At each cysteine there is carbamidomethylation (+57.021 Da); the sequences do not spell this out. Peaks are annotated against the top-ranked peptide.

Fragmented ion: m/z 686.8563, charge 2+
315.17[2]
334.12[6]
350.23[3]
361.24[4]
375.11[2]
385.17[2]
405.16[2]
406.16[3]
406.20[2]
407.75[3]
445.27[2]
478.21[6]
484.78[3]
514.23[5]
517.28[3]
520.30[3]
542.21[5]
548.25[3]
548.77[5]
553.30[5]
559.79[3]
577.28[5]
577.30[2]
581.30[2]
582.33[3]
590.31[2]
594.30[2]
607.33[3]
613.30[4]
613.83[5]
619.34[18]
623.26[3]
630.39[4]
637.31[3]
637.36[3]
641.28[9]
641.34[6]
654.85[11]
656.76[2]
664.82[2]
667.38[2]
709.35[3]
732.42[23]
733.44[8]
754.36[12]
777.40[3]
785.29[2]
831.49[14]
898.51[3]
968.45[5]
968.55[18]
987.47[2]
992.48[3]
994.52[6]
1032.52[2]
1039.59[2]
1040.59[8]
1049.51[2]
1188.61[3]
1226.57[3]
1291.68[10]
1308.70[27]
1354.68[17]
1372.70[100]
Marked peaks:
b2: 334.12
b3: 405.16
b4-CH4SO: 478.21
y9^2: 484.78
y10^2: 520.30
b4: 542.21
b10-H2O^2: 548.25
y6: 619.34
b5: 641.28
precursor-CH4SO^2: 654.85
y7: 732.42
b6: 754.36
b7-CH4SO: 777.40
y8: 831.49
y9: 968.55
y10: 1039.59
b10-CH4SO: 1049.51
precursor: 1372.70
Ranking:
* M[Oxidation]WAHVLSGSQIK (very likely)
Modifications: oxidation on M1 | Intensity explained: 54% | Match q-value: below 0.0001 | Observed mass: 1371.698 Da

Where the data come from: Proteolysis was carried out with trypsin. What were the spectra measured on? timsTOF Pro.